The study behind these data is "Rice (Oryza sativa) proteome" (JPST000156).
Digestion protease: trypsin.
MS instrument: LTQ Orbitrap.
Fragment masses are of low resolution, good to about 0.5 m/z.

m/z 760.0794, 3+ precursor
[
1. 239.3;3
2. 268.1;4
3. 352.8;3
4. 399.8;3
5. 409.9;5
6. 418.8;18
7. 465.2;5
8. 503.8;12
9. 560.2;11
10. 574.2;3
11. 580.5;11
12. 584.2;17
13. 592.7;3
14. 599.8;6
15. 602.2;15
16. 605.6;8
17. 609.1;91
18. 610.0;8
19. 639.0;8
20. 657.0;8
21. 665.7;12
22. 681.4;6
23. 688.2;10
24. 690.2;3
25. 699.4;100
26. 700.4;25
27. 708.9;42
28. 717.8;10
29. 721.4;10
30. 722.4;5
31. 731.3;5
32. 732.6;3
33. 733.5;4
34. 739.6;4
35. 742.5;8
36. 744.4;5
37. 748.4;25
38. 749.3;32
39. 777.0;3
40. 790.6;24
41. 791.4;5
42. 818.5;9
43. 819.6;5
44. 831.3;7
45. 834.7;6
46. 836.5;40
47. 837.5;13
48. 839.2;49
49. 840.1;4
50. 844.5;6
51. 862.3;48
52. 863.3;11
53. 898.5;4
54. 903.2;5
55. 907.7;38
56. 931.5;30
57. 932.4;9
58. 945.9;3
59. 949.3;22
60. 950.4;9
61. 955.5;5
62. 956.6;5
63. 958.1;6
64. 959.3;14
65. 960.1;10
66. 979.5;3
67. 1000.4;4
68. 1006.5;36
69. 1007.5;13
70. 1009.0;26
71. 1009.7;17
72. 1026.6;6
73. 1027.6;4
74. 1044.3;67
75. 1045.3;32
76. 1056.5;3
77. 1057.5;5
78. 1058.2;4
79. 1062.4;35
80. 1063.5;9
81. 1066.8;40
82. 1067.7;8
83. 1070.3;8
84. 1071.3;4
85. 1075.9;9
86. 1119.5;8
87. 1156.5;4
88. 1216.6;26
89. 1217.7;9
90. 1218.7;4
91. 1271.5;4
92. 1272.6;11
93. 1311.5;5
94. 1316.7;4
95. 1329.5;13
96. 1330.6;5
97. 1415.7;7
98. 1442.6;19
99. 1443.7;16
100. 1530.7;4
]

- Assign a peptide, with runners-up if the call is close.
  (+42.01)-SSFTHFISLPLGIHPQLVDK
Confidence in the match: firm

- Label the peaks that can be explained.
  418.8 -> y7^2, 465.2 -> b4, 503.8 -> y9^2, 560.2 -> y10^2, 580.5 -> b10^2, 584.2 -> y5-H2O or b5-H2O, 602.2 -> y5 or b5, 609.1 -> y11^2, 665.7 -> b12^2 or y12^2, 688.2 -> y18^3, 699.4 -> y6, 700.4 -> y6 13C, 708.9 -> y13^2, 749.3 -> b6, 790.6 -> b14^2, 818.5 -> y7-H2O, 819.6 -> y7-H2O 13C, 836.5 -> y7, 837.5 -> y7 13C, 839.2 -> y15^2 or b15^2, 862.3 -> b7, 863.3 -> b7 13C, 907.7 -> y16^2, 931.5 -> y8-H2O or b8-H2O, 949.3 -> b8 or y8, 958.1 -> y17^2, 959.3 -> b17^2, 1006.5 -> y9, 1007.5 -> y9 13C, 1009.0 -> b18^2, 1044.3 -> b9-H2O, 1045.3 -> b9-H2O 13C, 1062.4 -> b9, 1063.5 -> b9 13C, 1066.8 -> b19^2, 1119.5 -> y10, 1216.6 -> y11, 1217.7 -> y11 13C, 1272.6 -> b11, 1329.5 -> b12 or y12, 1442.6 -> b13, 1443.7 -> b13 13C

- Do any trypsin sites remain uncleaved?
  Missed sites: 0.

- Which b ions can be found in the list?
  b4, b6, b7, b9, b10, b11, b13, b14, b17, b18 and b19.

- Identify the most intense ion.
  The peak at m/z 699.4 is the ion y6, which here means the last 6 residues (PQLVDK), charge 1+.